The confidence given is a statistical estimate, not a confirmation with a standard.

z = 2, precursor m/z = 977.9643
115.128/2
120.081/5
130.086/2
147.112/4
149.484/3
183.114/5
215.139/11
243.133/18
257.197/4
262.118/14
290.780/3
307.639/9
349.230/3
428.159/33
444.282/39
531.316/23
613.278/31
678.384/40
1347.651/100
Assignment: IEFNVNDAC(+57.02)DVFSPSLK - fairly confident
Mods: carbamidomethylation on C9
Elemental formula: C86H131N21O29S
Monoisotopic mass: 1953.9142 Da
Precursor mass error: -0.1 ppm
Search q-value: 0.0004
Measured neutral mass: 1953.914 Da
Stretches of unproven order: I1-E2, F3-V11, P14-L16
Assigned peaks: {"120.08": "immonium F", "130.09": "y1-NH3", "147.11": "y1", "215.14": "a2", "243.13": "b2", "262.12": "internal FN", "444.28": "y4", "531.32": "y5", "678.38": "y6"}

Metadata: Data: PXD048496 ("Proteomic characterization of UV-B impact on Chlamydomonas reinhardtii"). Species: Chlamydomonas reinhardtii. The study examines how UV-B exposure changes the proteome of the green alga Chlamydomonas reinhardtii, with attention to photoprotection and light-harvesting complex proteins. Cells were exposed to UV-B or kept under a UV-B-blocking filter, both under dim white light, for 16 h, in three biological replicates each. Experimental condition: material: cells, membrane-enriched pellet; treatment: control (UV-B blocked); time: 16 h; medium: High Salt Medium. Proteins were proteolysed with trypsin. MS/MS acquired on Q Exactive HF.